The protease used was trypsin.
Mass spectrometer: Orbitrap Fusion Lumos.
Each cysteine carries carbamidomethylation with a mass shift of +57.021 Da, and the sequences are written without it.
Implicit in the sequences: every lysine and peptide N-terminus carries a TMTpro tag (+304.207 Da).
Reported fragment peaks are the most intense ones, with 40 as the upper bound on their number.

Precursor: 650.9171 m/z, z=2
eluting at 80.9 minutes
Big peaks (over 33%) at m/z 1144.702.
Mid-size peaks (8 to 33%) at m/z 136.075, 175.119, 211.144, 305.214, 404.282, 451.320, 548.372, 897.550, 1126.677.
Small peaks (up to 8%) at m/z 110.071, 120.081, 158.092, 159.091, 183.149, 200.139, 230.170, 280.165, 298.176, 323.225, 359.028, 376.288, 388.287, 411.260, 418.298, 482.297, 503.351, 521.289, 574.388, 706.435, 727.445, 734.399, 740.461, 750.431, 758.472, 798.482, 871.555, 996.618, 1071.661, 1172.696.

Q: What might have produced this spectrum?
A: VVAPSIIAAR [secure, 99%]

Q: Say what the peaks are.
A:
  175.119 y1
  727.445 y7
  798.482 y8
  897.550 y9
  404.282 b1
  503.351 b2
  574.388 b3
  758.472 b5
  871.555 b6
  158.092 y1-NH3
  740.461 b5-H2O
  376.288 a1
  280.165 int. PSI-H2O
  298.176 int. PSI
  411.260 int. PSII
  482.297 int. PSIIA
  305.214 whole tag

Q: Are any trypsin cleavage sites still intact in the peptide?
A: None.

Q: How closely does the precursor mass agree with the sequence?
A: The theoretical m/z is 650.9172, which gives an error of -0.2 ppm.

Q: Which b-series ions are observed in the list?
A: b1, b2, b3, b5 and b6.

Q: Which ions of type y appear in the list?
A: y1, y7, y8 and y9.